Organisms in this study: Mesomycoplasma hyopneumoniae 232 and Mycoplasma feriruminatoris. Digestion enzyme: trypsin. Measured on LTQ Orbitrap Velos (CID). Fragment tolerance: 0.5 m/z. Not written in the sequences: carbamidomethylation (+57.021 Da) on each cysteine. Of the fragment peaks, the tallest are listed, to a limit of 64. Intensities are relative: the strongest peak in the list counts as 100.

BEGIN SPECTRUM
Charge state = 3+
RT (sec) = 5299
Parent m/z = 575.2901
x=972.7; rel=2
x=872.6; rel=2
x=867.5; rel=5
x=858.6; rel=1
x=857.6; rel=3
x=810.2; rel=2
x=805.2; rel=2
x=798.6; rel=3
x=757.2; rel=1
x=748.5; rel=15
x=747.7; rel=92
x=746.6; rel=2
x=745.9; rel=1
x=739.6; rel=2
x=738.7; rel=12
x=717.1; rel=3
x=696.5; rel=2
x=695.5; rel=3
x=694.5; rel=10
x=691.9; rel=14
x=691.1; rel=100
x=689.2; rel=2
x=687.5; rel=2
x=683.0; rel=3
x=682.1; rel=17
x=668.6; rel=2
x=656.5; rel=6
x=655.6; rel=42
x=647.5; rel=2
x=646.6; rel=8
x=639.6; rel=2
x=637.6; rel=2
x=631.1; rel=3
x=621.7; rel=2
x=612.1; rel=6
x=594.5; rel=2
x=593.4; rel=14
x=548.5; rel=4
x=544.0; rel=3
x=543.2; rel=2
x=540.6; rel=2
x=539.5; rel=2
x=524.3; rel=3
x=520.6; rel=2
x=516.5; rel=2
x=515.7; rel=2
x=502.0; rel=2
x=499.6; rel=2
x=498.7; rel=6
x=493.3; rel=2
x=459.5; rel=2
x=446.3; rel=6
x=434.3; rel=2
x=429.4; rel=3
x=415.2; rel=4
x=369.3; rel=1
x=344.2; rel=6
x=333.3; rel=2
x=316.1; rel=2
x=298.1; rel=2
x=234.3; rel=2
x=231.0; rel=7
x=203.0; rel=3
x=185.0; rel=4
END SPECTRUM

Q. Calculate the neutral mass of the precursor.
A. A neutral mass of 1722.848 Da follows from (m/z − 1.00728) × 3.

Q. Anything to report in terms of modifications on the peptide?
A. No, none.

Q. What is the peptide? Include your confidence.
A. DDLASHLDYTFLVSK (near certain, 99%)

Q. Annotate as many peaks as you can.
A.
- 333.3: y3
- 446.3: y4
- 593.4: y5
- 694.5: y6
- 857.6: y7
- 655.6: y11^2+
- 691.1: y12^2+
- 747.7: y13^2+
- 805.2: y14^2+
- 231.0: b2
- 344.2: b3
- 415.2: b4
- 867.5: b8
- 646.6: y11-H2O^2+
- 682.1: y12-H2O^2+
- 738.7: y13-H2O^2+
- 203.0: a2
- 594.5: y5 13C
- 695.5: y6 13C
- 858.6: y7 13C

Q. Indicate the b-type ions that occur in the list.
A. b2, b3, b4 and b8.

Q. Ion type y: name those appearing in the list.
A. y3, y4, y5, y6, y7, y11, y12, y13 and y14.

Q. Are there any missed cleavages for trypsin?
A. Missed cleavages: none.